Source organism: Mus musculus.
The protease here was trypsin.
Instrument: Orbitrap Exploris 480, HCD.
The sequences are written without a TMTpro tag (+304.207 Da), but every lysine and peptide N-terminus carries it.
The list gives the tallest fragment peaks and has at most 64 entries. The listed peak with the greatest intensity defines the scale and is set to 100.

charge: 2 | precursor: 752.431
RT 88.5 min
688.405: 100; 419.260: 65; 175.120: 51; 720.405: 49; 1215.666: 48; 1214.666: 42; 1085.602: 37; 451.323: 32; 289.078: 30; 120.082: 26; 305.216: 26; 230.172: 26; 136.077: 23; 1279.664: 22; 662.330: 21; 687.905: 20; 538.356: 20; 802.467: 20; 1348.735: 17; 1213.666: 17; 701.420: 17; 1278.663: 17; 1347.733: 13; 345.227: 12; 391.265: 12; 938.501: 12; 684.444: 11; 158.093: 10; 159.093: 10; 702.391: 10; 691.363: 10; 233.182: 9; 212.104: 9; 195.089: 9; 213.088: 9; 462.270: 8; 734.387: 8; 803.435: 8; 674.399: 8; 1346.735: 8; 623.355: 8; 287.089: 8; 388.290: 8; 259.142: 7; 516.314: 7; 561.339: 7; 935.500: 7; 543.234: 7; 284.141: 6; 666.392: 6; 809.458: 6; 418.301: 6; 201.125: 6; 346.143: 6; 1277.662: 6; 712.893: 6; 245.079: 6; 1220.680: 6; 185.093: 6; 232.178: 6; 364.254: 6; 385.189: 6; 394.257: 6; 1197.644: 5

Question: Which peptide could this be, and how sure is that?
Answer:
1) NPWTYSK, probability 99%

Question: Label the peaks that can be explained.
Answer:
136.077	imm(Y)
159.093	imm(W)
305.216	tag ion
385.189	int(PWT)
391.265	a1
419.260	b1
451.323	y1
516.314	b2
538.356	y2
674.399	a3
701.420	y3
702.391	b3
802.467	y4
803.435	b4
1085.602	y6